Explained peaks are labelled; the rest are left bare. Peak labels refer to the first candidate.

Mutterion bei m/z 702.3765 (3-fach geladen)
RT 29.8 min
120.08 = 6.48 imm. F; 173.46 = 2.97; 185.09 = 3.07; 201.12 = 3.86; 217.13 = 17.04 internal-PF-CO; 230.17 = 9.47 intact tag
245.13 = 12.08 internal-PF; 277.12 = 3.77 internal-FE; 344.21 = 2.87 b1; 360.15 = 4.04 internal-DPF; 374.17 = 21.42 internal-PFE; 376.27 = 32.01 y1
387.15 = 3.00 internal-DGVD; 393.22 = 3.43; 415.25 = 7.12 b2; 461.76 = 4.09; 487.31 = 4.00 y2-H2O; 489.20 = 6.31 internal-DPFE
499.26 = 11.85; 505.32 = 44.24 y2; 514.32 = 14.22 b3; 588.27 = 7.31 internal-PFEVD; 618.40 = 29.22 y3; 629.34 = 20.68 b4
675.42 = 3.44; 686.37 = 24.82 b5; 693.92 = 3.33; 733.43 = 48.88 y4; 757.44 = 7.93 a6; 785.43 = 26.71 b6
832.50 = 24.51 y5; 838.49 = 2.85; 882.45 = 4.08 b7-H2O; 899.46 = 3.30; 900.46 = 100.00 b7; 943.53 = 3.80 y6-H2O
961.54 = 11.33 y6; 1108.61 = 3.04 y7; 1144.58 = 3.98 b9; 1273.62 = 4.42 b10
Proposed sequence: (+229.16)-NAVDGVDPFEVDLEK(+229.16)
Certainty: 0.99
PTMs: a TMT 6/10/11-plex tag on the N-terminus and a TMT 6/10/11-plex tag on K15 | Molecular formula: C88[13C]8H151N19[15N]2O31 | Calculated mass: 2104.1094 Da | Error: -0.8 ppm | Matched intensity: 92% | Measured neutral mass: 2104.108 Da | Residues whose order the peaks leave open: none

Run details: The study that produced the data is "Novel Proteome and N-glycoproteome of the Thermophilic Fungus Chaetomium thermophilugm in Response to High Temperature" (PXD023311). Sample species: Thermochaetoides thermophila. Sample conditions: strain: CGMCC 3.17990; material: mycelium; medium: CCM medium; time: 3 days growth; temperature: 30, 50 and 55 °C mixed in one TMT set; fraction: 5. The proteins underwent trypsin digestion. Acquired on Q Exactive Plus with HCD.